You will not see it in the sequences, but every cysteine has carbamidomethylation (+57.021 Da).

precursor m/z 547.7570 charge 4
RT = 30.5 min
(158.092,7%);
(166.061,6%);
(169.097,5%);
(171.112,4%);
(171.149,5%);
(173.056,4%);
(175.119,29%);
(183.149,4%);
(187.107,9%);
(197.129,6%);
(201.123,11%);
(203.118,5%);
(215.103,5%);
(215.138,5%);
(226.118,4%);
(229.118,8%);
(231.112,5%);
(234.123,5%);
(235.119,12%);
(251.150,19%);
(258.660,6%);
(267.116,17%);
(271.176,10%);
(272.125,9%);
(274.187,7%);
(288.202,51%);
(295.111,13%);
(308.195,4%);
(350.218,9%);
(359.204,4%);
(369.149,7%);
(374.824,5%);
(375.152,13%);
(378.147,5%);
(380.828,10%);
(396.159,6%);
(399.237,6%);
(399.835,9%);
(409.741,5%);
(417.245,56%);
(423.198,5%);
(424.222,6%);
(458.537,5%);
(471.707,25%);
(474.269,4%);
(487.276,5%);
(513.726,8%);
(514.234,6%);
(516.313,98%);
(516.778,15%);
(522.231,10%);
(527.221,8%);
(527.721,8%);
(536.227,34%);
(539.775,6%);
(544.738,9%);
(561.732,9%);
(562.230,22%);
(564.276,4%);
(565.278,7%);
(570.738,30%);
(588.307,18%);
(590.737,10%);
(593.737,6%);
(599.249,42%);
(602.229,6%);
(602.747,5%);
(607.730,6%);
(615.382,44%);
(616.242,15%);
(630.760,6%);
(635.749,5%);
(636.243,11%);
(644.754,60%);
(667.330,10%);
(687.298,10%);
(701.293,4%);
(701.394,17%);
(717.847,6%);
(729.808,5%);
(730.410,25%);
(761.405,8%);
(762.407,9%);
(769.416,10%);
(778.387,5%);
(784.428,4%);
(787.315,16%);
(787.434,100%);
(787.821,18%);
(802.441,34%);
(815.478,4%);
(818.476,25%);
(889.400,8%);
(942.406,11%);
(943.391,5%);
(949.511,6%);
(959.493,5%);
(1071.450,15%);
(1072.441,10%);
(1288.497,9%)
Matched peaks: 158.09: y1-17, 171.11: internal GI, 173.06: internal GD, 175.12: y1, 187.11: internal DV-28, 201.12: internal VE-28, 215.10: internal DV, 229.12: internal VE, 251.15: b2, 258.66: y4^2+, 271.18: y2-17, 272.13: internal GDV, 288.20: y2, 308.20: y5^2+, 350.22: b3, 399.24: y3-18, 417.25: y3, 423.20: b7^2+, 471.71: b8^2+, 487.28: b4, 516.31: y4, 527.22: b9-18^2+, 527.72: b9-18^2+ M+1, 536.23: b9^2+, 607.73: b10-17^2+, 615.38: y5, 616.24: b10^2+, 635.75: b11-18^2+, 636.24: b11-17^2+, 644.75: b11^2+, 701.29: b12^2+, 729.81: b13^2+, 730.41: y6, 769.42: y7-18, 787.32: b14^2+, 787.43: y7, 787.82: b14^2+ M+1, 942.41: b8, 1071.45: b9, 1288.50: b11
Possible sequences:
  LHVHDENN(-nh3)ECGIGDVVEIR | more likely than not
  LHVHDEN(-nh3)NECGIGDVVEIR | less likely

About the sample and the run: Sample details: method: data-dependent acquisition. Proteins were digested with trypsin. Fragmentation: HCD.